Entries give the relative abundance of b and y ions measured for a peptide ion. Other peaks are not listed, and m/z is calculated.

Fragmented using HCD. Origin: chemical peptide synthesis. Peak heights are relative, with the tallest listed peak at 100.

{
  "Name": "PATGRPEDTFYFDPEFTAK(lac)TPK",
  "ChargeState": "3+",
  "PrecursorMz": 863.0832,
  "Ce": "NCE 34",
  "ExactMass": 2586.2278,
  "peaks": [[147.113, 55, "y1+"], [169.097, 18, "b2+"], [244.166, 100, "y2+"], [270.145, 19, "b3+"], [345.213, 19, "y3+"], [463.222, 19, "b9++"], [483.267, 14, "b5+"], [545.329, 17, "y4+"], [545.793, 23, "y9++"], [616.366, 25, "y5+"], [618.288, 20, "b11++"], [717.414, 17, "y6+"], [824.390, 51, "b8+"], [831.906, 13, "y13++"], [925.437, 43, "b9+"], [993.525, 22, "y8+"], [1072.506, 88, "b10+"], [1090.578, 90, "y9+"], [1205.605, 17, "y10+"], [1235.569, 29, "b11+"], [1497.664, 75, "b13+"]]
}

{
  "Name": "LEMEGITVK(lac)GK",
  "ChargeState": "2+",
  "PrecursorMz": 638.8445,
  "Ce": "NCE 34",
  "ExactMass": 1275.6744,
  "peaks": [[147.113, 11, "y1+"], [204.134, 20, "y2+"], [243.134, 100, "b2+"], [374.174, 7, "b3+"], [404.250, 83, "y3+"], [503.217, 2, "b4+"], [503.319, 26, "y4+"], [604.366, 58, "y5+"], [717.451, 12, "y6+"], [774.472, 68, "y7+"], [903.515, 43, "y8+"], [1034.555, 52, "y9+"], [1163.598, 9, "y10+"]]
}

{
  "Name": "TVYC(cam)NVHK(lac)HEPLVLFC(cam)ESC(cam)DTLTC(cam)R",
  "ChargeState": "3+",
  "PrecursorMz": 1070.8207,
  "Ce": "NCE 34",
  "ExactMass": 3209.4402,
  "peaks": [[175.119, 63, "y1+"], [201.123, 100, "b2+"], [335.150, 12, "y2+"], [364.187, 25, "b3+"]]
}

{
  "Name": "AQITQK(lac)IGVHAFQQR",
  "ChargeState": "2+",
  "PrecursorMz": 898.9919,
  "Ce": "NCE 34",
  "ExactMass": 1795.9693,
  "peaks": [[175.119, 34, "y1+"], [200.103, 62, "b2+"], [303.178, 8, "y2+"], [313.187, 18, "b3+"], [414.235, 8, "b4+"], [428.250, 4, "b7++"], [431.236, 7, "y3+"], [528.291, 7, "y9++"], [578.305, 12, "y4+"], [649.342, 25, "y5+"], [683.878, 12, "b12++"], [742.409, 9, "b6+"], [742.902, 9, "y12++"], [786.401, 46, "y6+"], [799.444, 4, "y13++"], [885.469, 19, "y7+"], [942.490, 100, "y8+"], [1055.574, 55, "y9+"], [1255.691, 36, "y10+"], [1366.748, 8, "b12+"], [1383.749, 19, "y11+"], [1484.797, 36, "y12+"], [1597.881, 6, "y13+"]]
}

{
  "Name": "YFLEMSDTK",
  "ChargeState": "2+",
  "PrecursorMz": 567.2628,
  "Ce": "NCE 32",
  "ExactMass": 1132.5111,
  "peaks": [[147.113, 41, "y1+"], [248.160, 42, "y2+"], [311.139, 52, "b2+"], [363.187, 8, "y3+"], [412.197, 7, "y7++"], [424.223, 5, "b3+"], [450.219, 25, "y4+"], [553.266, 2, "b4+"], [581.260, 40, "y5+"], [710.303, 35, "y6+"], [823.387, 100, "y7+"], [970.455, 26, "y8+"]]
}

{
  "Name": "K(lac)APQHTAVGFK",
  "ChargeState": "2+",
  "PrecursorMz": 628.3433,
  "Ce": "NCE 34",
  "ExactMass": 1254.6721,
  "peaks": [[147.113, 16, "y1+"], [272.160, 23, "b2+"], [294.181, 9, "y2+"], [351.203, 20, "y3+"], [369.213, 3, "b3+"], [380.211, 6, "y7++"], [444.240, 3, "y8++"], [450.271, 7, "y4+"], [492.767, 76, "y9++"], [497.272, 2, "b4+"], [521.308, 12, "y5+"], [528.285, 12, "y10++"], [622.356, 21, "y6+"], [634.331, 21, "b5+"], [735.378, 2, "b6+"], [759.415, 51, "y7+"], [806.416, 5, "b7+"], [887.473, 12, "y8+"], [905.484, 7, "b8+"], [962.505, 7, "b9+"], [984.526, 100, "y9+"], [1055.563, 8, "y10+"], [1109.574, 3, "b10+"]]
}

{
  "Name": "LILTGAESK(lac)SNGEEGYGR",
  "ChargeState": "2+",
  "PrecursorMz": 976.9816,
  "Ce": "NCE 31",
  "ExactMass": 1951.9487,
  "peaks": [[175.119, 37, "y1+"], [227.175, 100, "b2+"], [232.140, 51, "y2+"], [340.259, 27, "b3+"], [395.204, 11, "y3+"], [441.307, 12, "b4+"], [452.225, 29, "y4+"], [498.329, 4, "b5+"], [569.366, 9, "b6+"], [581.268, 28, "y5+"], [628.281, 5, "y11++"], [710.310, 6, "y6+"], [767.332, 39, "y7+"], [807.356, 4, "y15++"], [881.375, 23, "y8+"], [968.407, 44, "y9+"], [985.556, 4, "b9+"], [1168.523, 27, "y10+"], [1243.653, 3, "b12+"], [1255.555, 59, "y11+"], [1384.598, 71, "y12+"], [1455.635, 27, "y13+"], [1512.656, 27, "y14+"], [1613.704, 28, "y15+"], [1726.788, 2, "y16+"]]
}

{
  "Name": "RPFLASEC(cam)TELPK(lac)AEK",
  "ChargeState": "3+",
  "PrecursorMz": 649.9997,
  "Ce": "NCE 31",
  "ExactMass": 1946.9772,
  "peaks": [[147.113, 16, "y1+"], [254.161, 7, "b2+"], [257.660, 1, "b4++"], [274.158, 1, "y4++"], [276.155, 5, "y2+"], [293.179, 3, "b5++"], [322.684, 18, "y5++"], [336.695, 3, "b6++"], [347.193, 14, "y3+"], [379.226, 3, "y6++"], [401.216, 9, "b7++"], [443.748, 1, "y7++"], [494.271, 1, "y8++"], [514.314, 13, "b4+"], [547.309, 9, "y4+"], [585.351, 25, "b5+"], [638.808, 1, "y10++"], [644.361, 100, "y5+"], [652.819, 1, "b11++"], [672.383, 18, "b6+"], [717.843, 1, "y12++"], [757.445, 29, "y6+"], [801.425, 36, "b7+"], [886.488, 21, "y7+"], [961.456, 1, "b8+"], [987.536, 18, "y8+"], [1363.641, 1, "y11+"]]
}

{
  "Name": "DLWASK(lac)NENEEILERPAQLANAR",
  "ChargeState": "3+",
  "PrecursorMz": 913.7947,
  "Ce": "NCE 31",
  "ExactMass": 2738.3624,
  "peaks": [[175.119, 20, "y1+"], [229.118, 31, "b2+"], [246.156, 2, "y2+"], [360.199, 1, "y3+"], [372.212, 1, "y7++"], [387.195, 5, "b6++"], [415.198, 40, "b3+"], [420.738, 1, "y8++"], [431.236, 3, "y4+"], [486.235, 29, "b4+"], [498.789, 7, "y9++"], [544.320, 5, "y5+"], [563.310, 4, "y10++"], [573.267, 8, "b5+"], [619.852, 9, "y11++"], [672.379, 1, "y6+"], [676.394, 12, "y12++"], [740.915, 20, "y13++"], [773.383, 2, "b6+"], [805.436, 12, "y14++"], [840.469, 5, "y8+"], [862.458, 44, "y15++"], [926.979, 32, "y16++"], [950.458, 1, "b15++"], [984.001, 73, "y17++"], [996.570, 1, "y9+"], [1016.468, 1, "b8+"], [1034.503, 1, "b17++"], [1084.059, 43, "y18++"], [1127.575, 100, "y19++"], [1155.074, 13, "b19++"], [1163.093, 77, "y20++"], [1190.593, 2, "b20++"], [1238.696, 1, "y11+"], [1247.614, 2, "b21++"], [1256.133, 6, "y21++"], [1609.866, 1, "y14+"]]
}

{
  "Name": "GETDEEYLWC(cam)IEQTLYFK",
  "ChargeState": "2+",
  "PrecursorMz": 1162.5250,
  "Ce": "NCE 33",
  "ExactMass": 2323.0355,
  "peaks": [[147.113, 33, "y1+"], [187.071, 61, "b2+"], [288.119, 22, "b3+"], [294.181, 74, "y2+"], [403.146, 15, "b4+"], [457.245, 66, "y3+"], [532.189, 19, "b5+"], [570.329, 34, "y4+"], [661.231, 16, "b6+"], [671.376, 47, "y5+"], [799.435, 30, "y6+"], [824.294, 17, "b7+"], [928.477, 48, "y7+"], [937.379, 15, "b8+"], [1041.562, 36, "y8+"], [1201.592, 91, "y9+"], [1387.672, 100, "y10+"], [1500.755, 46, "y11+"], [1663.819, 17, "y12+"]]
}

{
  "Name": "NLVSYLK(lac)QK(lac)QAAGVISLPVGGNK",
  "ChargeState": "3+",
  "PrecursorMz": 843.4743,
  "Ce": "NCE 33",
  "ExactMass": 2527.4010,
  "peaks": [[147.113, 3, "y1+"], [228.134, 38, "b2+"], [261.156, 4, "y2+"], [286.164, 1, "y6++"], [318.177, 5, "y3+"], [327.203, 34, "b3+"], [375.199, 21, "y4+"], [414.235, 7, "b4+"], [474.267, 3, "y5+"], [571.320, 100, "y6+"], [577.298, 5, "b5+"], [609.840, 3, "b9++"], [673.869, 1, "b10++"], [684.404, 18, "y7+"], [690.382, 6, "b6+"], [709.388, 5, "b11++"], [744.906, 1, "b12++"], [771.436, 42, "y8+"], [773.417, 4, "b13++"], [884.520, 42, "y9+"], [890.498, 6, "b7+"], [983.588, 8, "y10+"], [1018.557, 6, "b8+"], [1040.610, 33, "y11+"], [1111.647, 19, "y12+"], [1182.684, 12, "y13+"], [1191.655, 3, "b22++"], [1218.673, 5, "b9+"], [1310.743, 4, "y14+"], [1346.731, 2, "b10+"], [1417.769, 3, "b11+"], [1488.806, 1, "b12+"], [1510.859, 3, "y15+"], [1545.827, 1, "b13+"], [1638.917, 1, "y16+"]]
}

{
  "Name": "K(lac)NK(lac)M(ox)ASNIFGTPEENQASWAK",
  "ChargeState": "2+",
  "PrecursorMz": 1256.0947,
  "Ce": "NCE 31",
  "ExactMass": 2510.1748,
  "peaks": [[147.113, 26, "y1+"], [218.150, 23, "y2+"], [315.166, 11, "b2+"], [404.229, 19, "y3+"], [491.261, 36, "y4+"], [515.282, 58, "b3+"], [562.298, 21, "y5+"], [662.318, 21, "b4+"], [690.357, 9, "y6+"], [733.355, 28, "b5+"], [804.400, 24, "y7+"], [820.387, 22, "b6+"], [933.442, 19, "y8+"], [934.430, 29, "b7+"], [1047.514, 30, "b8+"], [1147.523, 6, "b19++"], [1159.538, 96, "y10+"], [1251.604, 3, "b10+"], [1260.585, 39, "y11+"], [1317.607, 72, "y12+"], [1352.651, 16, "b11+"], [1464.675, 100, "y13+"], [1577.759, 17, "y14+"], [1578.747, 12, "b13+"], [1691.802, 6, "y15+"], [1707.789, 1, "b14+"], [1778.834, 14, "y16+"], [1849.871, 3, "y17+"]]
}